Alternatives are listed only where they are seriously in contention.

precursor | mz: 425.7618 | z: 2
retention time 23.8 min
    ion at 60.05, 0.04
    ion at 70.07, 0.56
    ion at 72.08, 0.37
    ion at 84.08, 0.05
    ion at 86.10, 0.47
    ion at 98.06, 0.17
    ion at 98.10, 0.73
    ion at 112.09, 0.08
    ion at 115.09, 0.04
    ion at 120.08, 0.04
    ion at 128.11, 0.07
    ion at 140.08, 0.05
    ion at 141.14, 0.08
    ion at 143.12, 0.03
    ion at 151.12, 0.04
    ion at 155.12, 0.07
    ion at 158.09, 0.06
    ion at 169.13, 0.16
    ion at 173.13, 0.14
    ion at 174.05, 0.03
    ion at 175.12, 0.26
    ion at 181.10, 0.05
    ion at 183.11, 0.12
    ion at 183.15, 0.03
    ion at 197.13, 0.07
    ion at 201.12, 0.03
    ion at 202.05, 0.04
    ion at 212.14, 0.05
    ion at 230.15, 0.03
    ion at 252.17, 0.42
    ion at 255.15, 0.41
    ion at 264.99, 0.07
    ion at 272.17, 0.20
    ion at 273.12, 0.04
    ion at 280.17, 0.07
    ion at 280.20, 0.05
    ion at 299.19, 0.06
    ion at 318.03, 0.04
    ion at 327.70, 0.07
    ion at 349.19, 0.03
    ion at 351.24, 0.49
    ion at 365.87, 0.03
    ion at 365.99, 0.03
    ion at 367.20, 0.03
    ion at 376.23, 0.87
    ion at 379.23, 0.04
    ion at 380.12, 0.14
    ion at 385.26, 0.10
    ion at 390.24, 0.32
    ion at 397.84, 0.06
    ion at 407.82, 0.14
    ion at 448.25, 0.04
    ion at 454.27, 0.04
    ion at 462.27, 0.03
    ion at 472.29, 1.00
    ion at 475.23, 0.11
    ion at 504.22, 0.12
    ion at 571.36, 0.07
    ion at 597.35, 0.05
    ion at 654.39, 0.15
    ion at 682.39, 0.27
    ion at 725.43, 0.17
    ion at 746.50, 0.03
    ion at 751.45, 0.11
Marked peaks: none made
Best match: no reliable match

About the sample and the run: Protease for the digest: trypsin. Instrument: Q Exactive HF (fragmentation by HCD).